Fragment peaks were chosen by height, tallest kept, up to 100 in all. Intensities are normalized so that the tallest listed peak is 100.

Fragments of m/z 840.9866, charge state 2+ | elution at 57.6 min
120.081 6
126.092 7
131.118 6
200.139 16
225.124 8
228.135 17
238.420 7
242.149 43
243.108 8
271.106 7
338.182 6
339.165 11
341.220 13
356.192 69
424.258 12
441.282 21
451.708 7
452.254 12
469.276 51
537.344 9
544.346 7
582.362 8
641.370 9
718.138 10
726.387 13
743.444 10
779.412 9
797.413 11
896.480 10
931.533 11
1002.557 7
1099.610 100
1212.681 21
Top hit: LQNIIPASTGAAK[+42.0106]AVGK 0.90 or LQNIIPASTGAAKAVGK[+42.0106] 0.10
Too few site-determining ions to place the modification firmly.
Explained intensity: 79%
Cleavages seen: 8 of 16
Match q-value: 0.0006
Protein match: Glyceraldehyde-3-phosphate dehydrogenase (GAPDH, P04406)
Measured neutral mass: 1679.959 Da
Cleavage: one end was not made by the enzyme
Marked peaks, assuming the first: y12 1099.610 | b3 356.192 | b4 469.276 | b2 242.149 | y13 1212.681 | a4 441.282 | int. NI 228.135 | int. NI-CO 200.139 | int. NII 341.220 | b4-NH3 452.254 | b3-NH3 339.165 | y10 931.533 | y8 743.444 | b5 582.362 | int. QN 243.108 | b2-NH3 225.124 | imm(K(ac)-NH3) 126.092 | y5 544.346 | y11 1002.557 | b3-H2O 338.182

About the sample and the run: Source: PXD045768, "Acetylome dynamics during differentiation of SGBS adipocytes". Sample origin: Homo sapiens. The sample: strain: SGBS; material: differentiating adipocytes (cells); treatment: adipogenic differentiation; extract: acetyl-lysine immunoaffinity enriched peptides. Digested with trypsin. The instrument used was Q Exactive HF.